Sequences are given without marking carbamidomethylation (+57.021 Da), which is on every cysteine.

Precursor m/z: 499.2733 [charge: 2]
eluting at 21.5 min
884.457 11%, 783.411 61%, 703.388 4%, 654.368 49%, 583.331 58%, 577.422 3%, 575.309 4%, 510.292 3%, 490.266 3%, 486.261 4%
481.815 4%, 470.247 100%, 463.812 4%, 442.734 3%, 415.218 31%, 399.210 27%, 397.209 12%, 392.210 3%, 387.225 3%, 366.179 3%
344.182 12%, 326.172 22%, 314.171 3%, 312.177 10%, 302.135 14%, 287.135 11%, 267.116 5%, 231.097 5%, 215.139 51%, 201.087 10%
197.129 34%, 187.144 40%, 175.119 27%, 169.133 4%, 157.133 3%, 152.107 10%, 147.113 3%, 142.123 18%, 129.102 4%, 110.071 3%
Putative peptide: LTEAIASHR
Estimated confidence: firm
Modified residues: none
Error: -3.2 ppm
Intensity explained: 88%
Cleavages seen: 8 of 8
Source protein: Lysosomal alpha-glucosidase (GAA, P10253)
Protein positions: 577-585
Measured neutral mass: 996.532 Da
Residues the ladder does not order: none
Peak identities: 110.071 (immonium H); 175.119 (y1); 187.144 (a2); 197.129 (b2-H2O); 201.087 (internal-EA); 215.139 (b2); 231.097 (internal-TE); 302.135 (internal-TEA); 312.177 (y2); 314.171 (internal-EAI); 326.172 (b3-H2O); 344.182 (b3); 387.225 (a4); 392.210 (y7++); 397.209 (b4-H2O); 399.210 (y3); 415.218 (b4); 442.734 (y8++); 470.247 (y4); 490.266 (precursor-H2O++); 510.292 (b5-H2O); 583.331 (y5); 654.368 (y6); 783.411 (y7); 884.457 (y8)

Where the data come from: Material from Homo sapiens was analysed. For these spectra the fragmentation method was HCD.